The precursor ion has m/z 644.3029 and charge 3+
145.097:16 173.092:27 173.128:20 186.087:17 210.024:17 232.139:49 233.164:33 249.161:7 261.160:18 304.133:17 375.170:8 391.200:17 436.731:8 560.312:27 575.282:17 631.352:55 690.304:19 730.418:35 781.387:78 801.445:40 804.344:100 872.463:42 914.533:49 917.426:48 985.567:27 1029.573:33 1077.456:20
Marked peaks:
232.14 y2 +GR
575.28 y5 +DLD
690.30 y6 +D
804.34 y7 +N
917.43 y8 +I
1077.46 y9 +C(cam)
186.09 b2 +GQ
Call: GQQGELQLC(cam)INDDLDGR
Reliability: very likely
Chemical formula: C77H127N25O31S; Calculated monoisotopic mass: 1929.8851 Da; Matched intensity: 32%; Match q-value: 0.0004; Source protein: Dehydrogenase subunit (PP_1661, Q88MB3); Organism: Pseudomonas putida; Neutral mass: 1929.887 Da
Probable second peptide in the scan: TAMAIDAIINQK (2+, m/z 644.85): b2 173.09, b3 304.13, b4 375.17, y7 801.45, y9 985.57

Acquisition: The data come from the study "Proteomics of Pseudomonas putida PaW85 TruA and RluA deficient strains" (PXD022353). Organism(s): Pseudomonas putida KT2440. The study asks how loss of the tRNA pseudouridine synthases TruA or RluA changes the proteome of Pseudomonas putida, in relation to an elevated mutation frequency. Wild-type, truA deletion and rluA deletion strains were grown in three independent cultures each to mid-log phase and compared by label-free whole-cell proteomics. The sample: strain: PaW85 (KT2440 isogenic); material: whole cells; genotype: wild type; medium: M9 glucose + casamino acids; time: mid-log phase. The proteins were cleaved with trypsin. Mass spectrometer used: LTQ Orbitrap XL.